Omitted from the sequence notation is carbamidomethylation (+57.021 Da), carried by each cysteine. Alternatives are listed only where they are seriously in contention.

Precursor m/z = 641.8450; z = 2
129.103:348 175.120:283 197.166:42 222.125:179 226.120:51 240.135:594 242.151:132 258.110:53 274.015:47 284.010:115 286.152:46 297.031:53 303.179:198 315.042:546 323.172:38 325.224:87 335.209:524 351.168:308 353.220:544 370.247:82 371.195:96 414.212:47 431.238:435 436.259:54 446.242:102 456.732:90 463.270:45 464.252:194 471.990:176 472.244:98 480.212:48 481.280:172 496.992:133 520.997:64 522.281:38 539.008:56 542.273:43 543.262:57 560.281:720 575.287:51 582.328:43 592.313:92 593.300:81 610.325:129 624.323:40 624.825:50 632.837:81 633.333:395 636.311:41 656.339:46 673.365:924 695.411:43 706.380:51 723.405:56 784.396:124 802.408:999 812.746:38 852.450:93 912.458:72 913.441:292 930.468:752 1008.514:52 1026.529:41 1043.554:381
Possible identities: {"(-17.03)-QKLQELEQQR": "99%"}
Formula: C54H91N17O19
Error: +6.0 ppm
Cleavages seen: 8 of 9
From protein: A-kinase anchor protein 17A (AKAP17A, Q02040)
Position in protein: 276-285
Organism: Homo sapiens
What each peak is: 175.120 is y1; 222.125 is b2-H2O; 240.135 is b2; 242.151 is internal LQ; 258.110 is internal QE; 286.152 is y2-NH3; 303.179 is y2; 325.224 is a3; 335.209 is b3-H2O; 353.220 is b3; 370.247 is internal KLQ; 371.195 is internal LQE; 414.212 is y3-NH3; 431.238 is y3; 456.732 is y7-H2O^2; 463.270 is b4-H2O; 464.252 is b4-NH3; 481.280 is b4; 522.281 is y8^2; 542.273 is y4-H2O; 560.281 is y4; 582.328 is a5; 592.313 is b5-H2O; 593.300 is b5-NH3; 610.325 is b5; 632.837 is precursor-H2O^2; 633.333 is precursor-NH3^2; 656.339 is y5-NH3; 673.365 is y5; 695.411 is a6; 706.380 is b6-NH3; 723.405 is b6; 784.396 is y6-H2O; 802.408 is y6; 852.450 is b7; 912.458 is y7-H2O; 913.441 is y7-NH3; 930.468 is y7; 1026.529 is y8-NH3; 1043.554 is y8

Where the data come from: The sample is from Homo sapiens. The sample was digested using trypsin. Peptide fragmentation: HCD.